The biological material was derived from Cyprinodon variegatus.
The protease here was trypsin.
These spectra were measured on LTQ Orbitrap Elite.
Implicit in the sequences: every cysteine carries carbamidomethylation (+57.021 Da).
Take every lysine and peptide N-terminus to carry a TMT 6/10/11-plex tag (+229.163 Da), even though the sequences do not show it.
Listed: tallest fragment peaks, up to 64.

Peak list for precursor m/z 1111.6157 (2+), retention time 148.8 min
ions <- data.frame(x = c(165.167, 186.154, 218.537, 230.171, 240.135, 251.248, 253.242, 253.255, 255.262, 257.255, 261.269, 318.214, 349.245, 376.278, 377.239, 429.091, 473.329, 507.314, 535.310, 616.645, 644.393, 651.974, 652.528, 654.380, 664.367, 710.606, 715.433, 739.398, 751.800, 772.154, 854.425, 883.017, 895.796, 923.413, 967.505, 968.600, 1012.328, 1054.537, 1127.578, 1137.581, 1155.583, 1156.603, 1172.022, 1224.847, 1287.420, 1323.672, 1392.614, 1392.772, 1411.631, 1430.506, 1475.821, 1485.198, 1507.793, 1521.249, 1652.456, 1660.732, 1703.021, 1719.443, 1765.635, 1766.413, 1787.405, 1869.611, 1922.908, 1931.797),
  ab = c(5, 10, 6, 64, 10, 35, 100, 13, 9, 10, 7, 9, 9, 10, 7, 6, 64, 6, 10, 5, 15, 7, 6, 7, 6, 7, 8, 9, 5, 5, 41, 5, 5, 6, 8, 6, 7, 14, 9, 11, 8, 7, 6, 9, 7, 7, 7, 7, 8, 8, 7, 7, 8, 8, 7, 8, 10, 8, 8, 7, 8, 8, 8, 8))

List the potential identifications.
1. FGTFGDLSTPAAIAGNPK | secure

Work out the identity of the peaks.
230.171 tag ion, 240.135 internal-PAA, 349.245 a1, 376.278 y1, 377.239 b1, 473.329 y2, 507.314 a3, 535.310 b3, 644.393 y4, 664.367 b4-H2O, 715.433 y5, 739.398 b5, 854.425 b6, 967.505 b7, 1054.537 b8, 1137.581 b9-H2O, 1155.583 b9, 1323.672 b11, 1507.793 b13

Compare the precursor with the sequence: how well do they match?
m/z (calc) = 1111.6147; error = +0.9 ppm.

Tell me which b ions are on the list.
b1, b3, b5, b6, b7, b8, b9, b11 and b13.